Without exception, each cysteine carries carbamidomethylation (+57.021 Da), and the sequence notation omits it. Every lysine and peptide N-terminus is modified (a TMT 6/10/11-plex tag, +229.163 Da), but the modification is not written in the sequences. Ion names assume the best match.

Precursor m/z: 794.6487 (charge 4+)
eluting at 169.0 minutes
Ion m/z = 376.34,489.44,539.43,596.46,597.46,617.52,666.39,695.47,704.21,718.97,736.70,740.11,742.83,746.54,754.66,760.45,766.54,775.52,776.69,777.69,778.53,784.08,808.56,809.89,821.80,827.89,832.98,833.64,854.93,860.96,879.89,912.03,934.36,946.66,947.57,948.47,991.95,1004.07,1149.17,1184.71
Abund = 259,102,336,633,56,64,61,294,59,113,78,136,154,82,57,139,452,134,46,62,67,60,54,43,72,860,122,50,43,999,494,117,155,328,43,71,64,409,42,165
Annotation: 376.34 is y1 +K | 539.43 is y2 +Y | 596.46 is y3 +G | 695.47 is y4 +V | 808.56 is y5 +I | 740.11 is b11^2 | 775.52 is b12^2 +A | 832.98 is b13^2 +D | 912.03 is b15^2 +GT | 991.95 is b16^2 +C | 1149.17 is b19^2 +QDA | 1184.71 is b20^2 +A | 766.54 is b12-H2O^2
Best candidate: AGWNAYIDNLMADGTCQDAAIVGYK, probability 90%
Molecular formula: C134[13C]8H217N33[15N]2O43S2; Calculated mass: 3174.5520 Da; Intensity explained: 37%; Bonds covered: 11 of 24; Protein: Profilin-1 (PFN1, P07737); Precursor neutral mass: 3174.566 Da; Order taken from the database: A1-M11, G14-T15, Q17-A19

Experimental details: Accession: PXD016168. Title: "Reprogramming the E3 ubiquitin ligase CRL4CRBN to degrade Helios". The sample was sourced from Homo sapiens. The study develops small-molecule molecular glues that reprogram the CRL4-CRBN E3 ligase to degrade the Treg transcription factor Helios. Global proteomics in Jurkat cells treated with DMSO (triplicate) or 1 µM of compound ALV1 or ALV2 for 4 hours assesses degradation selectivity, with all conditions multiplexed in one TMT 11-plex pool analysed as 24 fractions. Conditions of this sample: run type: fraction series; strain: Jurkat; material: cells; health: T-cell acute lymphoblastic leukemia cell line; time: 4 hours; tmt channels: vehicle (DMSO) x3, ALV1 1 µM, ALV2 1 µM; fraction: 22. Proteins were cut into peptides with trypsin. MS instrument: Orbitrap Fusion Lumos | fragmentation: CID. Fragment tolerance: 0.5 m/z.